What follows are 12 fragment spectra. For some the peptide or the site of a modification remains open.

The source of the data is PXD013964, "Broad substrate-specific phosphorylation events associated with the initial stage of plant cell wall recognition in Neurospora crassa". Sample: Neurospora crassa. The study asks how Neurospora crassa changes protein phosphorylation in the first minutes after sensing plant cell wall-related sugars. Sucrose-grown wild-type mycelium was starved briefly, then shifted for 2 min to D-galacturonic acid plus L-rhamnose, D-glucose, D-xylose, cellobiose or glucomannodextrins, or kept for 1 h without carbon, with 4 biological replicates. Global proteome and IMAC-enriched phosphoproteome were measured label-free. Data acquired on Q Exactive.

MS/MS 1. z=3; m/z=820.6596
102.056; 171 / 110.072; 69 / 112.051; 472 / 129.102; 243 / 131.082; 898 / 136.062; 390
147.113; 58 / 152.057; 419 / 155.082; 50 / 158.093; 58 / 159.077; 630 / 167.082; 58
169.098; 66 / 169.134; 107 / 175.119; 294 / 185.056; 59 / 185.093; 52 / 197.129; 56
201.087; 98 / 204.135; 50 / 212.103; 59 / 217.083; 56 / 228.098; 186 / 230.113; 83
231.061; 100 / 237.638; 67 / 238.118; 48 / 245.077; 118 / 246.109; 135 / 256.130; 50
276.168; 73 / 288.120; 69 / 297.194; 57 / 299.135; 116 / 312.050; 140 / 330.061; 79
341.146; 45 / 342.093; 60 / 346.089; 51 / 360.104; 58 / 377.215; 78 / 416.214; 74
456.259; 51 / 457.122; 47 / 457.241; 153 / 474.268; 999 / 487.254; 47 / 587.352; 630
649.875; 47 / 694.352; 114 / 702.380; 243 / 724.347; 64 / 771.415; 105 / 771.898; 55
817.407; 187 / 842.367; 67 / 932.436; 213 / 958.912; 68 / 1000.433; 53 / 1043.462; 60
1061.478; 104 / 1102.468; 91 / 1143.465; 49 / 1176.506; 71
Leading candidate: SASAEVRDS[+79.9663]DADDEDDDLPTTR (almost certain)
Chemical formula: C92H147N28O49P
Fragment annotation: 102.056 (Imm-E), 131.082 (a2), 158.093 (y1-NH3), 159.077 (b2), 175.119 (y1), 201.087 (int AE), 212.103 (int ASA-H2O), 217.083 (int DE-CO), 228.098 (b3-H2O), 230.113 (int ASA), 231.061 (int DD), 237.638 (y4++), 245.077 (int DE), 246.109 (b3), 276.168 (y2), 288.120 (int SAE), 299.135 (b4-H2O), 342.093 (int DDE-H2O), 346.089 (int DDD), 360.104 (int DDE), 377.215 (y3), 456.259 (y4-H2O), 457.241 (y4-NH3), 474.268 (y4), 587.352 (y5), 702.380 (y6), 817.407 (y7), 932.436 (y8), 958.912 (y17-H3PO4++), 1000.433 (b10-H3PO4), 1043.462 (y9-H2O), 1061.478 (y9), 1102.468 (y20-H3PO4++), 1176.506 (y10)

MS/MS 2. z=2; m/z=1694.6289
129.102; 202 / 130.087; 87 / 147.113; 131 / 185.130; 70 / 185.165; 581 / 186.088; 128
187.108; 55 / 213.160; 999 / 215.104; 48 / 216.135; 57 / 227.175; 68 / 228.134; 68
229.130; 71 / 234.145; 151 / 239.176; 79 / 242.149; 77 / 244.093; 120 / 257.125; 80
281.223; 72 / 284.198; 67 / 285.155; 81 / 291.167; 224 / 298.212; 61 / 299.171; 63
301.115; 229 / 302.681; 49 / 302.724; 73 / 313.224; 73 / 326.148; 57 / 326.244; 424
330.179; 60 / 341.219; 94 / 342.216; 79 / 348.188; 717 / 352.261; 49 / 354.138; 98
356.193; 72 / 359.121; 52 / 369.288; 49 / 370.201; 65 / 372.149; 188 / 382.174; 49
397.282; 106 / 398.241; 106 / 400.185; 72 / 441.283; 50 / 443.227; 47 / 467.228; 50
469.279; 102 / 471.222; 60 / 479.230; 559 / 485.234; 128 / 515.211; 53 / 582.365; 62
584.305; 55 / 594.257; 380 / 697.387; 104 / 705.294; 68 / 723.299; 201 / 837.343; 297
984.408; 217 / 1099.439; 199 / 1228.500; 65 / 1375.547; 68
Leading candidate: VILAGGADVDDDS[+79.9663]EDDDDDFEDFNEDMGGSK at M+1 (almost certain)
Chemical formula: C134H196N33O66PS
Fragment annotation: 129.102 (y1-H2O), 130.087 (y1-NH3), 147.113 (y1), 185.130 (int LA), 185.165 (a2), 186.088 (int AGG), 187.108 (int DV-CO), 213.160 (b2), 215.104 (int DV), 216.135 (y2-H2O), 227.175 (int IL), 234.145 (y2), 242.149 (int LAG), 244.093 (int NE), 257.125 (int AGGA), 291.167 (y3), 298.212 (int ILA), 299.171 (int LAGG), 301.115 (int GGAD), 326.244 (b3), 330.179 (y4-H2O), 348.188 (y4), 359.121 (int NED), 369.288 (a4), 397.282 (b4), 479.230 (y5), 582.365 (b7), 594.257 (y6), 697.387 (b8), 705.294 (y7-H2O), 723.299 (y7), 837.343 (y8), 984.408 (y9), 1099.439 (y10), 1375.547 (y12)

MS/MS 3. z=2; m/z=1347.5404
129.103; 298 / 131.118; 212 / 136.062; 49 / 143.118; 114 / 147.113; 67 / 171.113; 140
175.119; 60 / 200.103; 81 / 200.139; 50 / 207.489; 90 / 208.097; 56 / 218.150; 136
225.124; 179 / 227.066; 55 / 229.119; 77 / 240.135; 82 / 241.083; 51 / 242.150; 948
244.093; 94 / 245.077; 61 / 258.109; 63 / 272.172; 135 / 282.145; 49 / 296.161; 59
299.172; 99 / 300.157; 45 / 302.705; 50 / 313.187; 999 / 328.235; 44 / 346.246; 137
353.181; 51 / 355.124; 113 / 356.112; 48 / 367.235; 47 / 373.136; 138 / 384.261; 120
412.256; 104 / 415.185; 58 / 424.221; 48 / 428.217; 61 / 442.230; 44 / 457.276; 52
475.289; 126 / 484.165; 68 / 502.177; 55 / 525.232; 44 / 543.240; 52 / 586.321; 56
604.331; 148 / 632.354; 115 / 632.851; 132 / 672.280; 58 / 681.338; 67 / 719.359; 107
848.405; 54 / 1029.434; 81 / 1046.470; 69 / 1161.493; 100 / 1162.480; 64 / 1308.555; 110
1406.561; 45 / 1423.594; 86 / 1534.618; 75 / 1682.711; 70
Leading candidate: LQAVEDQEMQDFDS[+79.9663]EEDEEKAK at M+1 (more likely than not) / LQAVEDQ[+0.9840]EMQDFDS[+79.9663]EEDEEKAK (less likely)
The extra dalton could be deamidation or an isotope peak.
Fragment annotation, assuming the first: 129.103 (y1-H2O), 143.118 (int AV-CO), 147.113 (y1), 171.113 (int AV), 200.103 (int QA), 200.139 (y2-H2O), 218.150 (y2), 225.124 (b2-NH3), 227.066 (int ED-H2O), 229.119 (int VE), 242.150 (b2), 244.093 (int DQ), 245.077 (int ED), 258.109 (int QE), 282.145 (int AVE-H2O), 296.161 (b3-NH3), 299.172 (int QAV), 300.157 (int AVE), 313.187 (b3), 328.235 (y3-H2O), 346.246 (y3), 355.124 (int EDQ-H2O), 373.136 (int EDQ), 384.261 (a4), 412.256 (b4), 415.185 (int AVED), 428.217 (int QAVE), 457.276 (y4-H2O), 475.289 (y4), 502.177 (int EDQE), 586.321 (y5-H2O), 604.331 (y5), 719.359 (y6), 848.405 (y7), 1046.470 (y9-H3PO4), 1161.493 (y10-H3PO4), 1162.480 (y10-H3PO4 isotope), 1308.555 (y11-H3PO4), 1423.594 (y12-H3PO4)

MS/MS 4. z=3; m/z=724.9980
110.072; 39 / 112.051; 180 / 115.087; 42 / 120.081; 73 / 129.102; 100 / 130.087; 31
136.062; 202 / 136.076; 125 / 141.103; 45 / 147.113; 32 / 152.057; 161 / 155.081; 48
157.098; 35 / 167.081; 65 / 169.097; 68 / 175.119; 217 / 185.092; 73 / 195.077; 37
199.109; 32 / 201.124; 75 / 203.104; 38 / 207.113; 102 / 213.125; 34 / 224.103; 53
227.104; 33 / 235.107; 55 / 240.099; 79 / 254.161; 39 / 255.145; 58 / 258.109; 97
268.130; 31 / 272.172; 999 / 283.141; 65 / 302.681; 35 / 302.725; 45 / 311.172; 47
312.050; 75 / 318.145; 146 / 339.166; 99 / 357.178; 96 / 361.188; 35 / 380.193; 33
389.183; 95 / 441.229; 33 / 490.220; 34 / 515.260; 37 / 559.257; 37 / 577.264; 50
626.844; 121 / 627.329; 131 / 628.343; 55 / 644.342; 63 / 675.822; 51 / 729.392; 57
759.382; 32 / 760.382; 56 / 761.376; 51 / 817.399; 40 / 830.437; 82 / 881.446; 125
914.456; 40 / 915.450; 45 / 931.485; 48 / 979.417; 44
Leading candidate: AYTASTPS[+79.9663]PANTTTTIQDPR (about even) / AYTAST[+79.9663]PSPANTTTTIQDPR (less likely) / AYTAS[+79.9663]TPSPANTTTTIQDPR (less likely) / AYTASTPSPANT[+79.9663]TTTIQDPR (less likely)
The site of the modification is ambiguous.
Fragment annotation, assuming the first: 136.076 (Imm-Y), 141.103 (int PA-CO), 169.097 (int PA), 175.119 (y1), 185.092 (int TT-H2O), 199.109 (int TP), 203.104 (int TT), 207.113 (a2), 235.107 (b2), 254.161 (y2-H2O), 255.145 (y2-NH3), 272.172 (y2), 283.141 (int PAN), 318.145 (b3-H2O), 357.178 (int IQD), 389.183 (b4-H2O), 515.260 (y4), 577.264 (b6-H2O), 628.343 (y5), 729.392 (y6), 830.437 (y7), 914.456 (y8-NH3), 915.450 (y8-NH3 isotope), 931.485 (y8)

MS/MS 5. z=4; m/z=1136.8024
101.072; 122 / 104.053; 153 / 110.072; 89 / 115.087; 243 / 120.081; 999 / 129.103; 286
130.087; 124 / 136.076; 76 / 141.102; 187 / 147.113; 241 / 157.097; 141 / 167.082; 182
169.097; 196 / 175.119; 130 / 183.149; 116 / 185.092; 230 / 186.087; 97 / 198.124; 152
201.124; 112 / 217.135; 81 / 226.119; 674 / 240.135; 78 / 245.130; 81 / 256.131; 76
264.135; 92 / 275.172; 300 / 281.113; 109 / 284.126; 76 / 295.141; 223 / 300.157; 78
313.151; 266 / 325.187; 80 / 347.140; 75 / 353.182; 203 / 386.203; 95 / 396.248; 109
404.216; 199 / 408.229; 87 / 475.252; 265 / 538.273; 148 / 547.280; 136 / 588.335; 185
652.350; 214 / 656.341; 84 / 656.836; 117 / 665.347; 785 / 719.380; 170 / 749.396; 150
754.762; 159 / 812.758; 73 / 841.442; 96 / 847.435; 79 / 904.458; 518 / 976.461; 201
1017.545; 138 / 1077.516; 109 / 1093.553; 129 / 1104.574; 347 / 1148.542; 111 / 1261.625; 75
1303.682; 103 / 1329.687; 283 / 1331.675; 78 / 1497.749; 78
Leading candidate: no confident match

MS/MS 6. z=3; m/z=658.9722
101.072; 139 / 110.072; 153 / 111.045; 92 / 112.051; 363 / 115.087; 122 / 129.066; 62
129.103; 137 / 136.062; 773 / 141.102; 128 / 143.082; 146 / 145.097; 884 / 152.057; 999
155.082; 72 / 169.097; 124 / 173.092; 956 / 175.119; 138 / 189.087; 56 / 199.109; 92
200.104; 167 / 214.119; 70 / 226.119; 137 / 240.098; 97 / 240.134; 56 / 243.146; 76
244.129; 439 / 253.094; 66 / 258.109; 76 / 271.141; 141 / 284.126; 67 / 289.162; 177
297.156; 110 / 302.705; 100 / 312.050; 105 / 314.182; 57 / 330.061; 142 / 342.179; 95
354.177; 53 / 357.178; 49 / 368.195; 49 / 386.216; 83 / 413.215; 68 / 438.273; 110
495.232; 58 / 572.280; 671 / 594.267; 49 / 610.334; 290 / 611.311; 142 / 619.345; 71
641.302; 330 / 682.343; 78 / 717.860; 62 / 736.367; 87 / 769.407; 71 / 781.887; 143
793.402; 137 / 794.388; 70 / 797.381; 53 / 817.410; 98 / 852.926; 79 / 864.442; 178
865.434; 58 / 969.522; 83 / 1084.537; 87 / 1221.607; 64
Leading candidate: TAAAGAAAAHDSLKS[+79.9663]PGENR (almost certain)
Chemical formula: C77H128N27O32P
Fragment annotation: 101.072 (int AG-CO), 110.072 (Imm-H), 115.087 (int AA-CO), 129.066 (int AG), 143.082 (int AA), 145.097 (a2), 155.082 (b2-H2O), 173.092 (b2), 175.119 (y1), 200.104 (int AAG), 214.119 (int AAA), 226.119 (b3-H2O), 244.129 (b3), 253.094 (int HD), 271.141 (int AAAG), 284.126 (int PGE), 289.162 (y2), 297.156 (b4-H2O), 354.177 (b5-H2O), 572.280 (y5), 641.302 (y6-H3PO4), 682.343 (y13-H3PO4++), 717.860 (y14-H3PO4++), 781.887 (y16-H3PO4++), 793.402 (b10), 817.410 (y17-H3PO4++), 852.926 (y18-H3PO4++), 969.522 (y9-H3PO4), 1084.537 (y10-H3PO4), 1221.607 (y11-H3PO4)

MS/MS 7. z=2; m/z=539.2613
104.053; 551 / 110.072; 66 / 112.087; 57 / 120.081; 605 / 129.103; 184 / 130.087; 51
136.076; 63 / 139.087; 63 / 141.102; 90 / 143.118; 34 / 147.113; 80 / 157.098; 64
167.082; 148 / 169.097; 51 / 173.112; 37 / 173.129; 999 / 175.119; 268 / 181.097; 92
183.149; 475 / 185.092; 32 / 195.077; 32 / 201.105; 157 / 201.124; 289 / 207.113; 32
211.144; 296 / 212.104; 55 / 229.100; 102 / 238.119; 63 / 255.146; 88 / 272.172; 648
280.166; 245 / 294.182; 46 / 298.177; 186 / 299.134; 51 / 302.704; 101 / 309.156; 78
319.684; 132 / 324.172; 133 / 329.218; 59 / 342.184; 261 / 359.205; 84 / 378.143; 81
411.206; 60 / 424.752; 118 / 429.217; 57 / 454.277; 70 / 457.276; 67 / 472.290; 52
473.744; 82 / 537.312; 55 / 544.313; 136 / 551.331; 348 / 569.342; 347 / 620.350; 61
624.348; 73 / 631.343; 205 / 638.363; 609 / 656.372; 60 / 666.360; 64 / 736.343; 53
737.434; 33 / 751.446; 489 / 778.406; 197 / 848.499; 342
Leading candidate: MPLS[+79.9663]PLSPR (almost certain)
Chemical formula: C44H77N12O15PS
Fragment annotation: 104.053 (Imm-M), 112.087 (Imm-R-NH3), 157.098 (int SP-CO), 167.082 (int SP-H2O), 173.129 (int LS-CO), 175.119 (y1), 183.149 (int PL-CO), 185.092 (int SP), 201.105 (a2), 201.124 (int LS), 211.144 (int PL), 229.100 (b2), 255.146 (y2-NH3), 272.172 (y2), 280.166 (int PLS-H2O), 298.177 (int PLS), 319.684 (y6-H3PO4++), 324.172 (b3-H2O), 342.184 (b3), 359.205 (y3), 378.143 (int PLS[+79.9663]), 411.206 (b4-H3PO4), 424.752 (y8-H3PO4++), 454.277 (y4-H2O), 472.290 (y4), 473.744 (y8++), 551.331 (y5-H2O), 569.342 (y5), 638.363 (y6-H3PO4), 736.343 (y6), 751.446 (y7-H3PO4), 848.499 (y8-H3PO4)

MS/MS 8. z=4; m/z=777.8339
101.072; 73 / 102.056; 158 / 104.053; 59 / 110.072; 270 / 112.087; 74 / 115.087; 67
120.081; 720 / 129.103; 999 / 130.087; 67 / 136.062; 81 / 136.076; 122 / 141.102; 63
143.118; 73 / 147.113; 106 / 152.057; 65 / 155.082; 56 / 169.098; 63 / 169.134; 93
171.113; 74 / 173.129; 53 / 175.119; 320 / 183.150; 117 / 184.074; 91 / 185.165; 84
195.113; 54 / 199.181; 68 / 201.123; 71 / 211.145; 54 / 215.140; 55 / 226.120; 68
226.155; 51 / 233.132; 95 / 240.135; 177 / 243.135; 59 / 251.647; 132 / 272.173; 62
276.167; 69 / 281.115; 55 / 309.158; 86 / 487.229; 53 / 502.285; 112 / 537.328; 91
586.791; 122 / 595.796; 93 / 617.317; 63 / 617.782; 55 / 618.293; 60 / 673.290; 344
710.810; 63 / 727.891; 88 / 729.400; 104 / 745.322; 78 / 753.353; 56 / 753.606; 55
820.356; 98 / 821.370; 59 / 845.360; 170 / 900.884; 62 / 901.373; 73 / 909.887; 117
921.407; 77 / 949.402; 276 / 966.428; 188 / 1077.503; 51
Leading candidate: NRSEADFEKLEAES[+79.9663]GEEEIMDDNGRR at M+2 (almost certain)
Chemical formula: C121H193N38O54PS
Fragment annotation: 102.056 (Imm-E), 104.053 (Imm-M), 112.087 (Imm-R-NH3), 120.081 (Imm-F), 130.087 (y3+++), 136.076 (b2++), 175.119 (y1), 243.135 (y4-NH3++), 251.647 (y4++), 309.158 (y5++), 487.229 (b4), 502.285 (y4), 586.791 (b10-H2O++), 595.796 (b10++), 617.317 (y5), 617.782 (y10++), 618.293 (y10++ isotope), 673.290 (b6), 710.810 (y12++), 745.322 (y13-H3PO4++), 820.356 (b7), 821.370 (b7 isotope), 845.360 (y7-H2O), 909.887 (y16-H3PO4++), 921.407 (a8), 949.402 (b8), 966.428 (y17-H3PO4++), 1077.503 (b9)

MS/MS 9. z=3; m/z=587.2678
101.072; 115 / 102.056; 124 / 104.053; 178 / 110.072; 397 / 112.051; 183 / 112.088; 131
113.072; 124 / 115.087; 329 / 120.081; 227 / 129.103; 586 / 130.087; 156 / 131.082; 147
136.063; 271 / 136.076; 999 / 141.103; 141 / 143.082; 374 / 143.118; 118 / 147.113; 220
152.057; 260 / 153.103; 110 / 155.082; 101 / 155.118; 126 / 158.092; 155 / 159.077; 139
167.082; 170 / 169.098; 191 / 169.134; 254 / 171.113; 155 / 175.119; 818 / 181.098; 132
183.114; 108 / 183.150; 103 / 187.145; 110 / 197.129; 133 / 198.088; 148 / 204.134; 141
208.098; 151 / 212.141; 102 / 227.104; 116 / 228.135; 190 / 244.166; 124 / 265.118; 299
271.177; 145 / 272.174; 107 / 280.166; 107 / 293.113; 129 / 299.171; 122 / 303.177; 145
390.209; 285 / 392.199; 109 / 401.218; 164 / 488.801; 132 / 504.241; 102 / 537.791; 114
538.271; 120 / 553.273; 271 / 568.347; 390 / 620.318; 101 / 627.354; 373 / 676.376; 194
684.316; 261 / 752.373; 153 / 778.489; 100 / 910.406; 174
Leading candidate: no peptide assigned

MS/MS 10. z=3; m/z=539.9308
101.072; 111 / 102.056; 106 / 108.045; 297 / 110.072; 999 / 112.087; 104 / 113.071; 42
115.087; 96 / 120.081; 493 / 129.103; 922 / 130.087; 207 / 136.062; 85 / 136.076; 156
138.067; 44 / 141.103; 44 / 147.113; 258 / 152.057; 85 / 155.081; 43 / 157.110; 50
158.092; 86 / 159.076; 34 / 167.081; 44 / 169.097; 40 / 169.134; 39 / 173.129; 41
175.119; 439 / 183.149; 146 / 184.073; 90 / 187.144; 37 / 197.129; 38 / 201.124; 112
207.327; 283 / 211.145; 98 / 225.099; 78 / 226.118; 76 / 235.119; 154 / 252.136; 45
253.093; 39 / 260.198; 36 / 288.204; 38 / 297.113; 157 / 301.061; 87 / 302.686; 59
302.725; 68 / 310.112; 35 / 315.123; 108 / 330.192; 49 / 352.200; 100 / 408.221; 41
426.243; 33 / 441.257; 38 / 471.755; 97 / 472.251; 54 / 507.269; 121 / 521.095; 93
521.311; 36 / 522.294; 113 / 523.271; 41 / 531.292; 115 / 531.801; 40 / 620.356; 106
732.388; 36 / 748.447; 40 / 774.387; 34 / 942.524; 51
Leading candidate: no confident match

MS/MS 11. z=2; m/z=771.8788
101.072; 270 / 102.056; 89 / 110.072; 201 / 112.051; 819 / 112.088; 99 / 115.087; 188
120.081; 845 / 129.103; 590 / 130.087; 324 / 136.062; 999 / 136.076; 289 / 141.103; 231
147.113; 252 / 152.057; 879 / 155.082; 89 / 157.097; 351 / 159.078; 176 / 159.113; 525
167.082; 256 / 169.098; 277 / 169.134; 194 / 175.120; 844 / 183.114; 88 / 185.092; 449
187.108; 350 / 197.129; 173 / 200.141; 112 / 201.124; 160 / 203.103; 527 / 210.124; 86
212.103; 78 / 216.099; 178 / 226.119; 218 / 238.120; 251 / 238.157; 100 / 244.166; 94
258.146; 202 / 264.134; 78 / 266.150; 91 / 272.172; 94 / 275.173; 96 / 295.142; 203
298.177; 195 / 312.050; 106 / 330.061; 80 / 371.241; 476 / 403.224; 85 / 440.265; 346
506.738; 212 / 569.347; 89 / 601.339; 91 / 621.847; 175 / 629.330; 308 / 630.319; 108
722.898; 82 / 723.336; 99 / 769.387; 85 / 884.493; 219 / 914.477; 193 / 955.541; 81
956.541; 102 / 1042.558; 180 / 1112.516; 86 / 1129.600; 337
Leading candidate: TTISSASQTKS[+79.9663]PVR (highly likely) / TTISSAS[+79.9663]QTKSPVR (less likely)
The site of the modification is ambiguous.
Chemical formula: C60H108N19O26P
Fragment annotation, assuming the first: 101.072 (Imm-Q), 112.088 (Imm-R-NH3), 175.120 (y1), 185.092 (b2-H2O), 203.103 (b2), 298.177 (b3-H2O), 371.241 (y3), 403.224 (b4), 440.265 (y4-H3PO4), 621.847 (y12-H3PO4++), 630.319 (b7-H2O), 722.898 (precursor-H3PO4++), 884.493 (y8-H3PO4), 955.541 (y9-H3PO4), 1042.558 (y10-H3PO4), 1129.600 (y11-H3PO4)

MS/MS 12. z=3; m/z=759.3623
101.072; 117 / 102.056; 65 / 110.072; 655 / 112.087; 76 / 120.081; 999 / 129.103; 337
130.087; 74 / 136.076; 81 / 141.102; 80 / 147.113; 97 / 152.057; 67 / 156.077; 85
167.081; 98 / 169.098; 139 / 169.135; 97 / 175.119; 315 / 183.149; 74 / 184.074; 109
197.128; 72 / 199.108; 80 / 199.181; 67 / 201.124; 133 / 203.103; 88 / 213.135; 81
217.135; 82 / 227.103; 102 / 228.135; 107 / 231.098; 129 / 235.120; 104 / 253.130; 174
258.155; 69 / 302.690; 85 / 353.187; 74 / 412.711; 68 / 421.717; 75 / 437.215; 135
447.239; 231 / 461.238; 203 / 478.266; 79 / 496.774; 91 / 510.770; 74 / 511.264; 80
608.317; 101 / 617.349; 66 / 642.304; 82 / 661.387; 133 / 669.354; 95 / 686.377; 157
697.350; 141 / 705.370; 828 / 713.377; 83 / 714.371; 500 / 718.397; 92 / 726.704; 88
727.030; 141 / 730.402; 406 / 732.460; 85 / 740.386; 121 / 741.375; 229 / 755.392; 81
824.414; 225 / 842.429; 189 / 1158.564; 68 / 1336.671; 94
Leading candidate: ARGPEMLS[+79.9663]PVTSQHPFQSAR (almost certain)
Chemical formula: C94H151N30O32PS
Fragment annotation: 101.072 (Imm-Q), 102.056 (Imm-E), 110.072 (Imm-H), 112.087 (Imm-R-NH3), 120.081 (Imm-F), 169.135 (int PV-CO), 175.119 (y1), 197.128 (int PV), 199.108 (int PE-CO), 201.124 (int VT), 227.103 (int PE), 235.120 (int HP), 353.187 (y6++), 412.711 (b8-H3PO4++), 421.717 (y7++), 510.770 (b10-H3PO4++), 511.264 (b5), 608.317 (y5), 642.304 (b6), 705.370 (y6), 726.704 (precursor-H3PO4+++), 727.030 (precursor-H3PO4+++ isotope), 755.392 (b7), 824.414 (b8-H3PO4), 842.429 (y7), 1158.564 (y10), 1336.671 (b13-H3PO4)